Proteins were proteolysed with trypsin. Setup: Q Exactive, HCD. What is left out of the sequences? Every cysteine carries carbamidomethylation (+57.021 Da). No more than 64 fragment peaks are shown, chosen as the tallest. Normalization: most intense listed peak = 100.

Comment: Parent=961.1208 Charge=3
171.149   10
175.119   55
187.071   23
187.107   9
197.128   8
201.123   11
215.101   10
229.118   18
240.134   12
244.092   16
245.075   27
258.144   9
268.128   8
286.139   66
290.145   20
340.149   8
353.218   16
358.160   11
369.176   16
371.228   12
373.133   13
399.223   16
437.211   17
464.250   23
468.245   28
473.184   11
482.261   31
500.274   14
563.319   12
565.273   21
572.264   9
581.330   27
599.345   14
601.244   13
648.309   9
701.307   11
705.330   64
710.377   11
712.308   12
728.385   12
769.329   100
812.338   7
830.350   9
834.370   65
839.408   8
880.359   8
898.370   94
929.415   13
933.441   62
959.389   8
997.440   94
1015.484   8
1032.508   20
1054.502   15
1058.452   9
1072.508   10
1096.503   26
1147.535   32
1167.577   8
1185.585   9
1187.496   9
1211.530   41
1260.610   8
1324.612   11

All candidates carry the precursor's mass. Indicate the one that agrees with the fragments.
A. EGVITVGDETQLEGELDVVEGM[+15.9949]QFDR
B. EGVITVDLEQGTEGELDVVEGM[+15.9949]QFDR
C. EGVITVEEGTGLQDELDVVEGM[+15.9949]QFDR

C, which is EGVITVEEGTGLQDELDVVEGM[+15.9949]QFDR. Looking at matched b and y ions, we get 16 for A, 16 for B and 20 for C.

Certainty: secure
Fragment annotation: y1 = 175.119, b2 = 187.071, int DV-CO = 187.107, int TV = 201.123, int DV = 215.101, int VE = 229.118, int QD = 244.092, int DE = 245.075, a3 = 258.144, b3-H2O = 268.128, b3 = 286.139, y2 = 290.145, int VEE-H2O = 340.149, int VEE = 358.160, a4 = 371.228, int QDE = 373.133, b4 = 399.223, y3 = 437.211, int DELD = 473.184, b5-H2O = 482.261, b5 = 500.274, y4 = 565.273, b6-H2O = 581.330, b6 = 599.345, y5-CH4SO = 648.309, y6-CH4SO = 705.330, b7-H2O = 710.377, y5 = 712.308, b7 = 728.385, y6 = 769.329, y7-CH4SO = 834.370, b8-H2O = 839.408, y7-H2O = 880.359, y7 = 898.370, y8-CH4SO = 933.441, y8 = 997.440, b10 = 1015.484, y9-CH4SO = 1032.508, b11-H2O = 1054.502, b11 = 1072.508, y9 = 1096.503, y10-CH4SO = 1147.535, b12-H2O = 1167.577, b12 = 1185.585, y10 = 1211.530, y11 = 1324.612